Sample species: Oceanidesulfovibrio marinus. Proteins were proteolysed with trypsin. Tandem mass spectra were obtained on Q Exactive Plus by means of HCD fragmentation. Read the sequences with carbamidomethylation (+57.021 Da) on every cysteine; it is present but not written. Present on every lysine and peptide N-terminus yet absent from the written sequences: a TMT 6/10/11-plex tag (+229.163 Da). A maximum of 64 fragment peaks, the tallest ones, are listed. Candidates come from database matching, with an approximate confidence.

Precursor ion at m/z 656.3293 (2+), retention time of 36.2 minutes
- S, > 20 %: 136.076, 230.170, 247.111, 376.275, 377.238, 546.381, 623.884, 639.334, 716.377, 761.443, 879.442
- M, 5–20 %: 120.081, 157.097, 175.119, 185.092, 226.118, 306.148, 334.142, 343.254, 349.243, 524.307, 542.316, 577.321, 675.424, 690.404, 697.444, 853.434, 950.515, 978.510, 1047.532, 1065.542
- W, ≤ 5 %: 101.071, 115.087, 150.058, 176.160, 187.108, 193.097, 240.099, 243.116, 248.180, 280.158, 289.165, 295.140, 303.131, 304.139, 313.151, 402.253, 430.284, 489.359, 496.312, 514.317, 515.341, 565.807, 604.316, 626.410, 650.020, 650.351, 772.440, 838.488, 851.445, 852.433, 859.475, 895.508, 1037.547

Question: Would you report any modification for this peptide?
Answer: No, nothing to report.

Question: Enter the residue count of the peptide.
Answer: Peptide length = 10 residues.

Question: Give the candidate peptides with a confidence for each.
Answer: IGNSDYVSPM 0.99

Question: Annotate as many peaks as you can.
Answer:
136.076 → immonium Y
150.058 → y1+
230.170 → whole tag
247.111 → y2+
334.142 → y3+
343.254 → b1+
496.312 → b3-H2O+
514.317 → b3+
716.377 → b5+
851.445 → a6+
879.442 → b6+
950.515 → a7+
978.510 → b7+
1037.547 → a8+
1047.532 → b8-H2O+
1065.542 → b8+